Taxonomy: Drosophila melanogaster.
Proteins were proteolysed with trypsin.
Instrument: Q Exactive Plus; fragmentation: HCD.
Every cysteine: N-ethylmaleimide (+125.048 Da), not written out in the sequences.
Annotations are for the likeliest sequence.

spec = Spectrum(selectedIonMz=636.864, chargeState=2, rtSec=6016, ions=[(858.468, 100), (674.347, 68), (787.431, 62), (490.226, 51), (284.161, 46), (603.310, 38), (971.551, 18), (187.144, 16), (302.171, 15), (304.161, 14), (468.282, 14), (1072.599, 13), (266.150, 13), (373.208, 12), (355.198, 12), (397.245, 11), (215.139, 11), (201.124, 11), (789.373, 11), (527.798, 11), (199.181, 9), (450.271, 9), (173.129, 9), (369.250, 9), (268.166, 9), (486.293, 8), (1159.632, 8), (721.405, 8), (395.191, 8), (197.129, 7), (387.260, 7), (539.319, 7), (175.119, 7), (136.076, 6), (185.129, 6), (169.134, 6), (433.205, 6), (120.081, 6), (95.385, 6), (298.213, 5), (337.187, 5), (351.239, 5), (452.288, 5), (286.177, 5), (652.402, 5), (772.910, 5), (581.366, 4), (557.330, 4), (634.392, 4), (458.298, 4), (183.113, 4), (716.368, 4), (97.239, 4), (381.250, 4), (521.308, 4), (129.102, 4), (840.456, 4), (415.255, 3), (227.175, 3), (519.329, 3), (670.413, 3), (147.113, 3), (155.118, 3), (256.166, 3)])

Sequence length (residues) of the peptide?
12 residues.

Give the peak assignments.
173.129 [a2] | 175.119 [y1] | 183.113 [b2-H2O] | 185.129 [IA internal] | 187.144 [TI-CO internal] | 197.129 [TI-H2O internal] | 201.124 [b2] | 215.139 [TI internal] | 256.166 [ALA internal] | 268.166 [TIA-H2O internal] | 284.161 [b3-H2O] | 286.177 [TIA internal] | 298.213 [IAL internal] | 302.171 [b3] | 304.161 [y2] | 369.250 [IALA internal] | 373.208 [STIA internal] | 387.260 [a4] | 397.245 [b4-H2O] | 415.255 [b4] | 433.205 [y3] | 458.298 [a5] | 468.282 [b5-H2O] | 486.293 [b5] | 490.226 [y4] | 527.798 [y10-H2O++] | 581.366 [b6-H2O] | 603.310 [y5] | 652.402 [b7-H2O] | 670.413 [b7] | 674.347 [y6] | 787.431 [y7] | 840.456 [y8-H2O] | 858.468 [y8] | 971.551 [y9] | 1072.599 [y10] | 1159.632 [y11]

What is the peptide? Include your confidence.
LSTIALALGEER, 99%

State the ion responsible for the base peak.
The peak at m/z 858.468 is y8: the last 8 residues (ALALGEER), charge 1+.

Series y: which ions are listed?
y1, y2, y3, y4, y5, y6, y7, y8, y9, y10 and y11.

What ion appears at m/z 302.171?
Ion: b3. m/z: 302.171. Corresponds to the first 3 residues (LST), charge 1+.